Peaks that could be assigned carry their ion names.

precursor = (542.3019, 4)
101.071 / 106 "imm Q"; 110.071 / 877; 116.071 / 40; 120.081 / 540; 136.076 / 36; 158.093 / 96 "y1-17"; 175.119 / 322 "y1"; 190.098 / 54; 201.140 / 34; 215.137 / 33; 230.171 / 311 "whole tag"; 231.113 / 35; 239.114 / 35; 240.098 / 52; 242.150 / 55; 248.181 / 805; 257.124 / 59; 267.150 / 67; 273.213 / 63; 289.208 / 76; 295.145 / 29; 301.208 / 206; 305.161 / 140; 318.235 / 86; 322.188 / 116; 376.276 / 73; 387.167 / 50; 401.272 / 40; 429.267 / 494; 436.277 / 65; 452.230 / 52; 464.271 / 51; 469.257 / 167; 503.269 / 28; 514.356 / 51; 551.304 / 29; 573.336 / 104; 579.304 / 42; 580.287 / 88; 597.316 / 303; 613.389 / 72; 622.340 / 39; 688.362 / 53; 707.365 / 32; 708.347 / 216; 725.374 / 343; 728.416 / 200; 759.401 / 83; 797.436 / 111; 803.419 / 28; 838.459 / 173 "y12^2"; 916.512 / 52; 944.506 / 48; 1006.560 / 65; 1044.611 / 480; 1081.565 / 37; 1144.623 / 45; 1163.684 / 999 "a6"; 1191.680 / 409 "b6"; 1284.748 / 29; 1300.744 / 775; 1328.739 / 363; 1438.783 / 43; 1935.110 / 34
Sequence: [+229.1629]-NM[+15.9949]K[+229.1629]ELTPLQAM[+15.9949]MLR [0.25]; alternatively [+229.1629]-NM[+15.9949]K[+229.1629]ELTPLQAMM[+15.9949]LR [0.15]; alternatively anything else [0.60]
Localization is not certain.
Observed mass: 2165.178 Da

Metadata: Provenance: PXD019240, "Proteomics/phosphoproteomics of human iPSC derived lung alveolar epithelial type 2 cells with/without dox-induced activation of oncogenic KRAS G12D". Biological source: Homo sapiens. Conditions of this sample: strain: iPSC line with NKX2-1 GFP and SFTPC tdTomato reporters; material: iPSC-derived alveolar epithelial type 2 cells; genotype: doxycycline-inducible KRAS G12D in AAVS1; extract: whole proteome; tmt mix: doxycycline vs vehicle. The protease here was trypsin. Which instrument? Q Exactive HF-X. Peaks come from MaxQuant's processed lists, in which most multiply charged fragments are given as 1+.